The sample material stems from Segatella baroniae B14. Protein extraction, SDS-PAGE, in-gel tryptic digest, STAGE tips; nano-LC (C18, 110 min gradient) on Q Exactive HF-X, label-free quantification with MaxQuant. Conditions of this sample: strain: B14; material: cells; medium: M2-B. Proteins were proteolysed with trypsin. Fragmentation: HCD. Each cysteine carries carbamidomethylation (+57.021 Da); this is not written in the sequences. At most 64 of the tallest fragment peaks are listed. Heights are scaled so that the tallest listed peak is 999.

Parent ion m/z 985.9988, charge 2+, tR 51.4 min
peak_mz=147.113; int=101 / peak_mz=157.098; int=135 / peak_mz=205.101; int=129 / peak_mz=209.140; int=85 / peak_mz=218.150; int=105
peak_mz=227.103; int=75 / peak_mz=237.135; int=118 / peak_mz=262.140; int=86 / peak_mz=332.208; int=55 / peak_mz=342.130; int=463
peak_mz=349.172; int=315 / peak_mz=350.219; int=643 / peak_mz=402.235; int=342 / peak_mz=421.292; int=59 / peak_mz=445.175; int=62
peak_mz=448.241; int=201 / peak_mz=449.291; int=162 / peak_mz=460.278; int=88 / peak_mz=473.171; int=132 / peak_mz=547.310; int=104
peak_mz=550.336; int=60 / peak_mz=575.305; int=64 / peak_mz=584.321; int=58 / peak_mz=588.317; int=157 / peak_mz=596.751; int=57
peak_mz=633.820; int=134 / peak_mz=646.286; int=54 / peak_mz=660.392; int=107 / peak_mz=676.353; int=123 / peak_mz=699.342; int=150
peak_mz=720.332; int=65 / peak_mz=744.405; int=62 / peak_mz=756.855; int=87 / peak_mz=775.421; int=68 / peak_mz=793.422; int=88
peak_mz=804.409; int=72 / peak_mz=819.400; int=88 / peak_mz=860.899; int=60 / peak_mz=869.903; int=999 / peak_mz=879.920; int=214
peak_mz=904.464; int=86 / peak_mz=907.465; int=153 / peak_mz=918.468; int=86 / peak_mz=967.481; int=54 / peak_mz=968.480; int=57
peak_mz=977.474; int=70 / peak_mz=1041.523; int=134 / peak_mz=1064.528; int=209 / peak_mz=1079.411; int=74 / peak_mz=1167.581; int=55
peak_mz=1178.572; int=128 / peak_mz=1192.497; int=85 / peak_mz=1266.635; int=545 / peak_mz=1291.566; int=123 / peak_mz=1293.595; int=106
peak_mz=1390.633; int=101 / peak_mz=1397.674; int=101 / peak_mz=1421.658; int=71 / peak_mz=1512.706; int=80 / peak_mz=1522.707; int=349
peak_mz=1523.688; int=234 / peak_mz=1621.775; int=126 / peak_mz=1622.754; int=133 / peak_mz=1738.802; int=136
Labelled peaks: y_1+ 147.113; y_2+ 218.150; y_4+ 460.278; y_5+ 575.305; y_6+ 676.353; y_7+ 804.409; y_8+ 967.481; y_9+ 1064.528; y_10+ 1178.572; y_11+ 1293.595; y_12+ 1421.658; y_13+ 1522.707; y_14+ 1621.775; y_15++ 879.920; b_3+ 350.219; b_4+ 449.291; b_5+ 550.336; b_7+ 793.422; b_8+ 907.465; b_10+ 1167.581; b_3-H2O+ 332.208; a_4+ 421.292; y_8+ isotope 968.480
Peptide call: VLHVTQDNPYQTDLEAK 90%
Precursor mass error: +4.3 ppm
From protein: non-reducing end alpha-L-arabinofuranosidase (PBR_0794, D8E0G9)
Residues: 528-544
Neutral mass: 1969.983 Da
Order not shown by the fragments: V1-L2, L14-E15